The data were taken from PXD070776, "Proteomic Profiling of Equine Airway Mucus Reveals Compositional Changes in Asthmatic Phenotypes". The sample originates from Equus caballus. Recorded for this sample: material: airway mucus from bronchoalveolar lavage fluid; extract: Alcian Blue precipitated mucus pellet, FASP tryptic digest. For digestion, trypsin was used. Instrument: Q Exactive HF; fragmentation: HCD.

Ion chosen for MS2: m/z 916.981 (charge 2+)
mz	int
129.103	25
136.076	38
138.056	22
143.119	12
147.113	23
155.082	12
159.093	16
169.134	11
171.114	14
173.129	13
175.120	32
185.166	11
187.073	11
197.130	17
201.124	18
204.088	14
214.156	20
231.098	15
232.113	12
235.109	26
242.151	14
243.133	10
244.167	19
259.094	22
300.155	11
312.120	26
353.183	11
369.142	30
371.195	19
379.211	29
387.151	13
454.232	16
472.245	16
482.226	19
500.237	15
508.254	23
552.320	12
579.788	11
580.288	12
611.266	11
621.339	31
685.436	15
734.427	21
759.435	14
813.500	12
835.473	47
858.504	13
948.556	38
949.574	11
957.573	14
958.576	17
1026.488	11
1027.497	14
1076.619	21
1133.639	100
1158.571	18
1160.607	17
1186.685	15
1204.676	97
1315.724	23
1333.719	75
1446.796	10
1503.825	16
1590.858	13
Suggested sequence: EEAGLEAGQLTIIEGFR (prob. 99%)
Modified residues: none
Molecular formula: C80H129N21O28
Monoisotopic mass: 1831.9316 Da
Intensity explained: 60%
Cleavages seen: 14 of 16
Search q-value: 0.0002
Protein match: Bis(5'-nucleosyl)-tetraphosphatase [asymmetrical] (NUDT2, F6ZSS7)
Taxon: Equus caballus
Measured neutral mass: 1831.947 Da
Ion assignments:
* 1133.64 = y10
* 1204.68 = y11
* 1333.72 = y12
* 835.47 = y7
* 948.56 = y8
* 175.12 = y1
* 621.34 = y5
* 369.14 = b4-H2O
* 379.21 = y3
* 312.12 = b3-H2O
* 508.25 = y4
* 259.09 = b2
* 734.43 = y6
* 1076.62 = y9
* 214.16 = internal QL-CO
* 482.23 = b5-H2O
* 371.20 = internal EAGL
* 1503.83 = y14
* 472.25 = a5
* 500.24 = b5
* 231.10 = a2
* 242.15 = internal QL
* 171.11 = internal GL
* 387.15 = b4
* 143.12 = internal GL-CO
* 187.07 = internal EG
* 300.16 = internal GLE
* 611.27 = b6-H2O
* 243.13 = internal LE
* 1446.80 = y13